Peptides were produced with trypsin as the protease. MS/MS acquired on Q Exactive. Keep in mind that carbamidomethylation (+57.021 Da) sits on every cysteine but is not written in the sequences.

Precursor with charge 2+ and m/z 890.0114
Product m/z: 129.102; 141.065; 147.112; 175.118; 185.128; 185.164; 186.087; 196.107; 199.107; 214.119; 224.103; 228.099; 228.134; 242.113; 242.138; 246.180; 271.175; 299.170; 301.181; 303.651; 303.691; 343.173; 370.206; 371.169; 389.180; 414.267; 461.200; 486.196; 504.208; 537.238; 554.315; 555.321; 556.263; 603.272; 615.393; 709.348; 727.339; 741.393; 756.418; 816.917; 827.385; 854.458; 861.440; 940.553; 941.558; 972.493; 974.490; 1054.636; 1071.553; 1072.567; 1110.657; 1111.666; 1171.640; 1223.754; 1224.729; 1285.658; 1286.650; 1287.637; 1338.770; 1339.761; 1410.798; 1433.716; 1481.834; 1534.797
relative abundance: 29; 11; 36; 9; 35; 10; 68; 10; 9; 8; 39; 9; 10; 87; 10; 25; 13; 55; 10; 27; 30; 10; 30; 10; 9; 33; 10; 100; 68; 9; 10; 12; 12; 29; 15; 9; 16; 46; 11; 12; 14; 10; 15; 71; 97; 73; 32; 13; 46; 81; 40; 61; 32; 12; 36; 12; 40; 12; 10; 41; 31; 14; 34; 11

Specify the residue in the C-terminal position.
Residue: lysine (K).

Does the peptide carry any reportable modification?
No, there is none to report.

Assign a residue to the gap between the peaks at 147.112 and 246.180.
Measured gap 99.068 versus residue mass 99.068: a match to valine (V).

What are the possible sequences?
ANIAADLGLPLDRVNVK, 99%

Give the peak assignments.
y1-H2O at 129.102, y1 at 147.112, b2 at 186.087, y2 at 246.180, a3 at 271.175, b3 at 299.170, b4 at 370.206, b6 at 556.263, y5 at 615.393, b8-NH3 at 709.348, y8 at 940.553, y10 at 1110.657, y11 at 1223.754, y12 at 1338.770

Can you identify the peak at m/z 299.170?
m/z 299.170 corresponds to b3, i.e. the first 3 residues (ANI), charge 1+.